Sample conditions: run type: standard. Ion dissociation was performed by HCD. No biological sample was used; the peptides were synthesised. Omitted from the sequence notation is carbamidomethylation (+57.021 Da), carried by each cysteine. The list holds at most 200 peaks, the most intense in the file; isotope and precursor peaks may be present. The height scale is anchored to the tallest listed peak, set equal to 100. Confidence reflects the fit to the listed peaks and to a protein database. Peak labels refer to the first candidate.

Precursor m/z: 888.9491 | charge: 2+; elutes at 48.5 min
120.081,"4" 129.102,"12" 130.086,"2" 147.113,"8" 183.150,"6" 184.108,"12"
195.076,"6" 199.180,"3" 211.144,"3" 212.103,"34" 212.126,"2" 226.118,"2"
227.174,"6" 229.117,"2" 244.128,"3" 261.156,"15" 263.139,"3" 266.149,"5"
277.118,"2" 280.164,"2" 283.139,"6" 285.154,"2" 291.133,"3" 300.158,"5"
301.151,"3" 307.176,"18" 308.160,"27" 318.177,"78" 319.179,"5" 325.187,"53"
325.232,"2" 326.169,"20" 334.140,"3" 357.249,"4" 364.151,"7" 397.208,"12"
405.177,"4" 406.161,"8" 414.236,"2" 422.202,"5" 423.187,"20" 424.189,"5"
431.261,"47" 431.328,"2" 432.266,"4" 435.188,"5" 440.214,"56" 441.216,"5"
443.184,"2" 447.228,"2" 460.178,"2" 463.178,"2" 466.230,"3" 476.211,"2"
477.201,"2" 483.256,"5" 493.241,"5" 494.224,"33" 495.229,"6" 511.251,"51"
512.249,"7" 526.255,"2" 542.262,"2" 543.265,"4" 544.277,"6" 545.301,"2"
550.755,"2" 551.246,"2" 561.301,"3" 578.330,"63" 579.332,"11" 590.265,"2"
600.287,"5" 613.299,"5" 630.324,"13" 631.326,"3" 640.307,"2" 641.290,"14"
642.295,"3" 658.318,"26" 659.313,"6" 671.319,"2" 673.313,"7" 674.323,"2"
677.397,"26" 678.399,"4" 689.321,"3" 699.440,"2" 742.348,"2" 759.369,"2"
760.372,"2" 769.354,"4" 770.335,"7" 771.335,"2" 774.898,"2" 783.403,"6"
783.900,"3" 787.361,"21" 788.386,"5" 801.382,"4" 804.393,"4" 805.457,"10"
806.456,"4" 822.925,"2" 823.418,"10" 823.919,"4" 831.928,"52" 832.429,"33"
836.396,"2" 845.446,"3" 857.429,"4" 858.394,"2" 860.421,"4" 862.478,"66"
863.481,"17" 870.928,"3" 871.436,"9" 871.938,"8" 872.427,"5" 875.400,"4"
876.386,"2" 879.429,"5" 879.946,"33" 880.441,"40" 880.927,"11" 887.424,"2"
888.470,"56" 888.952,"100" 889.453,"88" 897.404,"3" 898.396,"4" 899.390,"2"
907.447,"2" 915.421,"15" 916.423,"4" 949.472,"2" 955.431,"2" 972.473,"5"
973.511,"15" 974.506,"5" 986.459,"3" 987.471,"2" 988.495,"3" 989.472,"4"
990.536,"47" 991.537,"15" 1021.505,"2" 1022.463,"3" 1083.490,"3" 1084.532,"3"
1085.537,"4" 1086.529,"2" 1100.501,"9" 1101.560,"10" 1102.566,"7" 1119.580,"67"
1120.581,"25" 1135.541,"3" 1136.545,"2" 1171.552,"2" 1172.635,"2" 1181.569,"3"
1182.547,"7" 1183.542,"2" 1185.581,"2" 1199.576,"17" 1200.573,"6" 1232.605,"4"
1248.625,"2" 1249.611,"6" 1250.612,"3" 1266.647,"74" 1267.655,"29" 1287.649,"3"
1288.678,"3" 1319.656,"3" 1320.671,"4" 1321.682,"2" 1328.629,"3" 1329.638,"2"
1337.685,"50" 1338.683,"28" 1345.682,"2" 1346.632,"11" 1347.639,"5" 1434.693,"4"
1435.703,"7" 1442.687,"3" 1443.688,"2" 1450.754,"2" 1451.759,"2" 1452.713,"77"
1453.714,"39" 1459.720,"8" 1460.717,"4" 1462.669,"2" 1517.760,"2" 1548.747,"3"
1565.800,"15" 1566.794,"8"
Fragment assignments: 147.113 is y1+ +K | 261.156 is y2+ +N | 318.177 is y3+ +G | 431.261 is y4+ +L | 578.330 is y5+ +F | 677.397 is y6+ +V | 805.457 is y7+ +Q | 862.478 is y8+ +G | 990.536 is y9+ +Q | 1119.580 is y10+ +E | 1266.647 is y11+ +F | 1337.685 is y12+ +A | 1452.713 is y13+ +D | 1565.800 is y14+ +L | 783.403 is y14++ | 831.928 is y15++ +P | 212.103 is b2+ +NP | 325.187 is b3+ +L | 440.214 is b4+ +D | 511.251 is b5+ +A | 658.318 is b6+ +F | 787.361 is b7+ +E | 915.421 is b8+ +Q | 1100.501 is b10+ +GQ | 1199.576 is b11+ +V | 1346.632 is b12+ +F | 1459.720 is b13+ +L | 129.102 is y1-H2O+ | 130.086 is y1-NH3+ | 244.128 is y2-NH3+ | 301.151 is y3-NH3+ | 414.236 is y4-NH3+ | 561.301 is y5-NH3+ | 845.446 is y8-NH3+ | 973.511 is y9-NH3+ | 1101.560 is y10-H2O+ | 1249.611 is y11-NH3+ | 1434.693 is y13-H2O+ | 822.925 is y15-H2O++ | 823.418 is y15-NH3++ | 195.076 is b2-NH3+ | 307.176 is b3-H2O+ | 308.160 is b3-NH3+ | 422.202 is b4-H2O+ | 423.187 is b4-NH3+ | 493.241 is b5-H2O+ | 494.224 is b5-NH3+ | 640.307 is b6-H2O+ | 641.290 is b6-NH3+ | 769.354 is b7-H2O+ | 770.335 is b7-NH3+ | 897.404 is b8-H2O+ | 898.396 is b8-NH3+ | 1181.569 is b11-H2O+ | 1182.547 is b11-NH3+ | 1328.629 is b12-H2O+ | 1442.687 is b13-NH3+ | 184.108 is a2+ | 483.256 is a5+ | 630.324 is a6+ | 759.369 is a7+ | 887.424 is a8+ | 879.946 is p-H2O++ | 880.441 is p-NH3++ | 888.952 is p++ | 183.150 is internal PL-CO | 211.144 is internal PL | 229.117 is internal LD | 277.118 is internal FE | 285.154 is internal GQV | 300.158 is internal LDA | 326.169 is internal PLD | 334.140 is internal DAF | 397.208 is internal PLDA | 405.177 is internal FEQ | 476.211 is internal AFEQ | 544.277 is internal PLDAF | 120.081 is immonium F | 319.179 is y3+ iso1 | 424.189 is b4-NH3+ iso1 | 432.266 is y4+ iso1 | 441.216 is b4+ iso1 | 495.229 is b5-NH3+ iso1 | 579.332 is y5+ iso1 | 631.326 is a6+ iso1 | 642.295 is b6-NH3+ iso1 | 678.399 is y6+ iso1 | 771.335 is b7-NH3+ iso1 | 783.900 is y14++ iso1 | 806.456 is y7+ iso1 | 823.919 is y15-NH3++ iso1 | 832.429 is y15++ iso1 | 863.481 is y8+ iso1 | 889.453 is p++ iso1 | 916.423 is b8+ iso1 | 974.506 is y9-NH3+ iso1 | 991.537 is y9+ iso1 | 1102.566 is y10-H2O+ iso1 | 1120.581 is y10+ iso1 | 1183.542 is b11-NH3+ iso1 | 1200.573 is b11+ iso1 | 1250.612 is y11-NH3+ iso1 | 1267.655 is y11+ iso1 | 1329.638 is b12-H2O+ iso1 | 1338.683 is y12+ iso1 | 1347.639 is b12+ iso1 | 1435.703 is y13-H2O+ iso1 | 1443.688 is b13-NH3+ iso1 | 1453.714 is y13+ iso1 | 1460.717 is b13+ iso1 | 1566.794 is y14+ iso1
First choice: NPLDAFEQGQVFLGNK
Reliability: secure, 99%
Chemical formula: C80H121N21O25
Calculated mass: 1775.8842 Da
Precursor mass error: -0.3 ppm
Bonds covered: 15 of 15
Observed mass: 1775.884 Da
Residues the ladder does not order: none